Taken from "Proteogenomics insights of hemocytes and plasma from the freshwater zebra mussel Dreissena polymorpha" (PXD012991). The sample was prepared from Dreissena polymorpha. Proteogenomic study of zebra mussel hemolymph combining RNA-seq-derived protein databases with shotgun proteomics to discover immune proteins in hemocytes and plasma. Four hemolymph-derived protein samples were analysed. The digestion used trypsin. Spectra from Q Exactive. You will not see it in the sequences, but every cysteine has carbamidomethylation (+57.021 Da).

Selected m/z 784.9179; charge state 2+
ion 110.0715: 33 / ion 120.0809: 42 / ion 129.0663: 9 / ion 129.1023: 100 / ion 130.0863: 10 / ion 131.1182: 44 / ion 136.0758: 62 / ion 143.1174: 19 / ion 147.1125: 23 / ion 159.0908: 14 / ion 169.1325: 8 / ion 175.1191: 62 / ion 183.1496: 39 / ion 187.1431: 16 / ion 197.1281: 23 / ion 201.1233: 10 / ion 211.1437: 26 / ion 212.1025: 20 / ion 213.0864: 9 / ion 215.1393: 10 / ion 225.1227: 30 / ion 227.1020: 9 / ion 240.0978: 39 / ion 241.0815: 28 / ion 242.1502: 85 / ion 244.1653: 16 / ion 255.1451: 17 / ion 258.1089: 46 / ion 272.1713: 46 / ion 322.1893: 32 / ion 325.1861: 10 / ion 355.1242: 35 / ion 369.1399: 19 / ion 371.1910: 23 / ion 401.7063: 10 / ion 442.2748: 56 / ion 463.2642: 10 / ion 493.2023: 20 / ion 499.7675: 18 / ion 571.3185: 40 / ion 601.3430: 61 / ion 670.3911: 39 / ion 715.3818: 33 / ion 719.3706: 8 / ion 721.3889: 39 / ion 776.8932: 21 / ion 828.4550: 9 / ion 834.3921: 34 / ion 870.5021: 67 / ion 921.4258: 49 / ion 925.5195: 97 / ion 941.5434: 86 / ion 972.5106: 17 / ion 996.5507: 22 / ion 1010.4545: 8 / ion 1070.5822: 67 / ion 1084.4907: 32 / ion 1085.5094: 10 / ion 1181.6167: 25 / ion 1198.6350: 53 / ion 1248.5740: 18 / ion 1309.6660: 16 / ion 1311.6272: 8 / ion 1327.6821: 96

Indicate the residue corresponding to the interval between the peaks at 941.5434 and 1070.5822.
The gap is 129.0388, which matches glutamate (E), residue mass 129.0426.

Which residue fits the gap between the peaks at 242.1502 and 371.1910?
The residue mass of glutamate (E) is 129.0426, which matches the gap of 129.0408.

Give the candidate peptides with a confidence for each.
IQEQEASLVEGLPR, near certain

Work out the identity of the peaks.
y1	175.1191
b2-NH3	225.1227
b2	242.1502
y2-NH3	255.1451
y2	272.1713
b3	371.1910
y4	442.2748
y5	571.3185
y6	670.3911
y13-H2O++	719.3706
y8	870.5021
y9	941.5434
y10	1070.5822
y11-NH3	1181.6167
y11	1198.6350
y12-H2O	1309.6660
y12	1327.6821